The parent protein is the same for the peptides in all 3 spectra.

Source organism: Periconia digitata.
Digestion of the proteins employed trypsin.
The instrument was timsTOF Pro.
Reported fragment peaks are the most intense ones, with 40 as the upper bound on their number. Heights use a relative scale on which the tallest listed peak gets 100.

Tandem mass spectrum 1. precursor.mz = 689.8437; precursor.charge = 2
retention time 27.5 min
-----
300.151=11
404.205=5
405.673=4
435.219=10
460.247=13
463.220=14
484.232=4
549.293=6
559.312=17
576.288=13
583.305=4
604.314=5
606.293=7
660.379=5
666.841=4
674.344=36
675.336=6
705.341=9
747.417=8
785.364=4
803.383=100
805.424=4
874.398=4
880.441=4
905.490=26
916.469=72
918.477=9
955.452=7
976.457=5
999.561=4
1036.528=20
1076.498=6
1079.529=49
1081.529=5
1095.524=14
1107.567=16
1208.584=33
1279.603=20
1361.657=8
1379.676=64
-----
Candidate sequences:
#1 VAEYLEDVGVER, probability 99%
Ion assignments: 460.25 y4+; 559.31 y5+; 674.34 y6+; 803.38 y7+; 916.47 y8+; 1079.53 y9+; 1208.58 y10+; 1279.60 y11+; 300.15 b3+; 463.22 b4+; 576.29 b5+; 705.34 b6+; 976.46 b9+; 785.36 y7-H2O+; 435.22 a4+

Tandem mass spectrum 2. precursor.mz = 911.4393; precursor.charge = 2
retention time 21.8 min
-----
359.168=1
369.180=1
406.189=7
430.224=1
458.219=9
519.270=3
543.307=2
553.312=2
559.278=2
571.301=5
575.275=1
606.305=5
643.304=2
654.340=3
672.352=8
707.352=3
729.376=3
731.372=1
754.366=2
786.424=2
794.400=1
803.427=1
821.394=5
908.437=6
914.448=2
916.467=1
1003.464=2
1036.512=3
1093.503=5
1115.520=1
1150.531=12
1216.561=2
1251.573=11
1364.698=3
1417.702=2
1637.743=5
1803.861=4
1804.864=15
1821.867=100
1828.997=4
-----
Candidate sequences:
#1 AISDAITGGQSNTSIGDSK, probability 99%
Ion assignments: 406.19 y4+; 519.27 y5+; 606.31 y6+; 707.35 y7+; 821.39 y8+; 908.44 y9+; 1093.50 y11+; 1150.53 y12+; 1251.57 y13+; 1637.74 y17+; 458.22 b5+; 571.30 b6+; 672.35 b7+; 729.38 b8+; 914.45 b10+; 1115.52 b12+; 1216.56 b13+; 1417.70 y15-H2O+; 369.18 b4-H2O+; 654.34 b7-H2O+; 430.22 a5+; 543.31 a6+; 1821.87 p+

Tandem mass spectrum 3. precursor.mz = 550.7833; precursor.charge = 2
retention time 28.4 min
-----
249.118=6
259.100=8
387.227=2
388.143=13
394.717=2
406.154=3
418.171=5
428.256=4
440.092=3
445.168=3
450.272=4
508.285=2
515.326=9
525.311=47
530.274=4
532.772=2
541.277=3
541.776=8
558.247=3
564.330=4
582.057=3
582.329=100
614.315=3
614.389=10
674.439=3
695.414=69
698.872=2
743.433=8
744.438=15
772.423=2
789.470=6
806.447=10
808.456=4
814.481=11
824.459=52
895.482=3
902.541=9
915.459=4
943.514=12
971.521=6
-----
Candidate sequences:
#1 EFELGPVGPR, probability 99%
Ion assignments: 428.26 y4+; 525.31 y5+; 582.33 y6+; 695.41 y7+; 824.46 y8+; 971.52 y9+; 406.15 b3+; 508.29 y5-NH3+; 806.45 y8-H2O+; 259.10 b2-H2O+; 388.14 b3-H2O+; 558.25 b5-H2O+; 249.12 a2+; 541.78 p-H2O++

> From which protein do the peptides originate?
Uncharacterized protein (PDIGIT_LOCUS1575, A0A9W4U549).

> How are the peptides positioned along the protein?
VAEYLEDVGVER (252-263), EFELGPVGPR (291-300), AISDAITGGQSNTSIGDSK (655-673).

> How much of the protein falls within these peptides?
41 of 1006 residues (4%).